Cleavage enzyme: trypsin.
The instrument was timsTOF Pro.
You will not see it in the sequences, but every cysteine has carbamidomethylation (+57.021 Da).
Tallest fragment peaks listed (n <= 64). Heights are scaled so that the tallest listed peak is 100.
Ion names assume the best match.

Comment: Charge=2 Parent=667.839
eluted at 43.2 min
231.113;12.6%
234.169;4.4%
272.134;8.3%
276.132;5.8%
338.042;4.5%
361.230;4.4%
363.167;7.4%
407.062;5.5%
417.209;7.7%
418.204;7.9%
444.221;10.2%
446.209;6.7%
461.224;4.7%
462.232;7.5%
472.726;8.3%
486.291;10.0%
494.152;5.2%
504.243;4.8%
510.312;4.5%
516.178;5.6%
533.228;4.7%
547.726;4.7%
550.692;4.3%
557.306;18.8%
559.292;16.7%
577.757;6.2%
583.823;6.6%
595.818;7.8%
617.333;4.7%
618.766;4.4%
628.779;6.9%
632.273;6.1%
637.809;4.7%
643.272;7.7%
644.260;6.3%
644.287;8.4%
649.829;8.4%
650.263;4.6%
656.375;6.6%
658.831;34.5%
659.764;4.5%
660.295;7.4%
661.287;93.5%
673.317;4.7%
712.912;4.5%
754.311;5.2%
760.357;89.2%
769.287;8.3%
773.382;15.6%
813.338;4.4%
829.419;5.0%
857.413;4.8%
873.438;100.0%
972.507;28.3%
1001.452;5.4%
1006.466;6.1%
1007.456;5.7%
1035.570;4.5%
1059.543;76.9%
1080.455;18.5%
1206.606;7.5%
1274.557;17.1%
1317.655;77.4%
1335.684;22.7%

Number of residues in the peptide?
Number of residues: 11.

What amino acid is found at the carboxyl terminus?
R, that is, arginine.

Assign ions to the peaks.
418.20  y3 +ENR
533.23  y4 +D
661.29  y5 +Q
760.36  y6 +V
873.44  y7 +L
972.51  y8 +V
1059.54  y9 +S
1206.61  y10 +F
276.13  b2 +QF
363.17  b3 +S
462.23  b4 +V
272.13  y2-17
643.27  y5-18
644.26  y5-17
444.22  b4-18
557.31  b5-18
656.38  b6-18
658.83  prec-18^2

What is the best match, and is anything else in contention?
QFSVLVQDENR - 99%

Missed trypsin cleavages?
No missed sites.

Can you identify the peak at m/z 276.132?
At m/z 276.132 the ion is b2, which denotes the first 2 residues (QF), charge 1+.

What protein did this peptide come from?
Desmocollin-3-like isoform X1 (LOC113063267, A0A6P6LXP9, Carassius auratus), residues 125 to 135 (other genes whose proteins hold it: 7).

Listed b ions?
b2, b3 and b4.